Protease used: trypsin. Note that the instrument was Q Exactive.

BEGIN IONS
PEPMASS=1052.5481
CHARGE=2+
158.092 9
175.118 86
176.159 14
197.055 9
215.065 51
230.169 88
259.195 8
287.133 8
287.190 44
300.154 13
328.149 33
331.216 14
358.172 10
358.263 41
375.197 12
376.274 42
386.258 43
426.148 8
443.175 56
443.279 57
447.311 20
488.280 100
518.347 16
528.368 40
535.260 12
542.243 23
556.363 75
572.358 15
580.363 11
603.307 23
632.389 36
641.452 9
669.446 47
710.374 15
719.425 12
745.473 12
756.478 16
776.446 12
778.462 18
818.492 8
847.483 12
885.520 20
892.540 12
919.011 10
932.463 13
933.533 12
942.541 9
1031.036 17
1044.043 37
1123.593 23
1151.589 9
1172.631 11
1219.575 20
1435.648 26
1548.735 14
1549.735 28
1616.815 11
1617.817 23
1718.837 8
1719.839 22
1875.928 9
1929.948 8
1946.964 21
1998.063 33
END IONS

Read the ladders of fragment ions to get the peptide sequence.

The 2+ precursor ion, m/z 1052.5481, has neutral mass 2103.082 Da.

y-ion series, C-terminus onward, starting at 19.018 (water plus a proton):
y1 175.118: +156.100 = R
y3 375.197: +200.079 = possibly A + E (order not shown)
y4 488.280: +113.083 = L/I
y5 603.307: +115.027 = D
y? 932.463: +329.156 = an unresolved gap
y? 1219.575: +287.112 = possibly T + W (order not shown)
y? 1435.648: +216.073 = possibly D + T, or E + S (order not shown)
y? 1548.735: +113.087 = L/I
y? 1718.837: +170.102 = possibly A + V, or G + L/I (order not shown)
What is left from the last y ion to MH+: 385.25 = possibly R, or G + V, after taking off the terminal +229.16 (order not shown)

b series from the N-terminal end, starting value H+ (1.007):
b1 287.190: +286.183 = G with the terminal +229.16
b2 386.258: +99.068 = V
b3 443.279: +57.021 = G
b4 556.363: +113.084 = L/I
b5 669.446: +113.083 = L/I
b6 756.478: +87.032 = S
b7 885.520: +129.042 = E
b8 942.541: +57.021 = G
b10 1172.631: +230.090 = possibly E + T, or M + V (order not shown)
b? 1616.815: +444.184 = an unresolved gap

Reading, N- to C-terminus: (tmt)-GVGLLSEG<230.090><329.156>DL<200.079>R (unresolved stretches are given as masses). L is written for L/I.

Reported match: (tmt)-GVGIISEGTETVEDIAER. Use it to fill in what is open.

230.090 = TE (calculated 230.090)
329.156 = TVE (calculated 329.159)
200.079 = AE (calculated 200.080)
Whole peptide: calculated 2103.090 Da, measured 2103.082.

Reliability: very high
Labelled peaks: 158.092: y1-NH3; 175.118: y1; 230.169: whole tag; 259.195: a1; 287.133: y2-NH3; 287.190: b1; 300.154: internal DIA; 358.172: y3-NH3; 358.263: a2; 375.197: y3; 386.258: b2; 443.279: b3; 488.280: y4; 528.368: a4; 556.363: b4; 603.307: y5; 641.452: a5; 669.446: b5; 756.478: b6; 885.520: b7; 932.463: y8; 942.541: b8; 1044.043: p-NH3 2+; 1172.631: b10; 1219.575: y11; 1435.648: y13; 1548.735: y14; 1616.815: b14; 1718.837: y16